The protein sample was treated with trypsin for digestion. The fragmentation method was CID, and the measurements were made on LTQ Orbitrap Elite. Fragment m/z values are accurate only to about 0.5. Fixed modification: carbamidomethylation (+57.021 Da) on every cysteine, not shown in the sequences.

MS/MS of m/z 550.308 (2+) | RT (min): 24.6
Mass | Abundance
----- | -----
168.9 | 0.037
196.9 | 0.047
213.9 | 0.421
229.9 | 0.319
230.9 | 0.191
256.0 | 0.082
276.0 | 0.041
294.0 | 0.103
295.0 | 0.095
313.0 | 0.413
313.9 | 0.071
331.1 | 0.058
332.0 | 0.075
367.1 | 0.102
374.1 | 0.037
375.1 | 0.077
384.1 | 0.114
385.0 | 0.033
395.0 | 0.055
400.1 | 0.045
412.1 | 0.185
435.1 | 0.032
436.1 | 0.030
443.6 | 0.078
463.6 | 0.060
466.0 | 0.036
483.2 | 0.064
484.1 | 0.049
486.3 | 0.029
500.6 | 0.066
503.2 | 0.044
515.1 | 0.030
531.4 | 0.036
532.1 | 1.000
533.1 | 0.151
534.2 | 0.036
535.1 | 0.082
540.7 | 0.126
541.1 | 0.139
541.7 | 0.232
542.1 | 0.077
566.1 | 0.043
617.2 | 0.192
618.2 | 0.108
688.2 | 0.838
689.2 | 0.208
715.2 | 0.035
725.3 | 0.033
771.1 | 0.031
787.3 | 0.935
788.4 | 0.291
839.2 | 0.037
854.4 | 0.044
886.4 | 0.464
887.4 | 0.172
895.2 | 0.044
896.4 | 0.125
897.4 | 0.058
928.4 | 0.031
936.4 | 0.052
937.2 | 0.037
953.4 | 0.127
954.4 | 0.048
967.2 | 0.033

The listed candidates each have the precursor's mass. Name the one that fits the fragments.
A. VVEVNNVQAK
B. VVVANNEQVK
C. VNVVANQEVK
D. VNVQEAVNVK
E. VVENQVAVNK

C, that is, VNVVANQEVK. The counts of b and y ions that match are 3 for A, 7 for B, 15 for C, 8 for D and 3 for E.

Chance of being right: 99%
Labelled peaks:
- b(2)-NH3, 196.9
- b(2), 213.9
- b(3), 313.0
- y(3), 375.1
- a(4), 384.1
- b(4)-NH3, 395.0
- b(4), 412.1
- y(8)++, 443.6
- b(5), 483.2
- y(4), 503.2
- p-H2O++, 541.1
- y(5), 617.2
- y(6), 688.2
- y(6) isotope, 689.2
- b(7), 725.3
- y(7), 787.3
- y(7) isotope, 788.4
- b(8), 854.4
- y(8), 886.4
- y(8) isotope, 887.4
- b(9)-NH3, 936.4
- b(9)-NH3 isotope, 937.2
- b(9), 953.4
- b(9) isotope, 954.4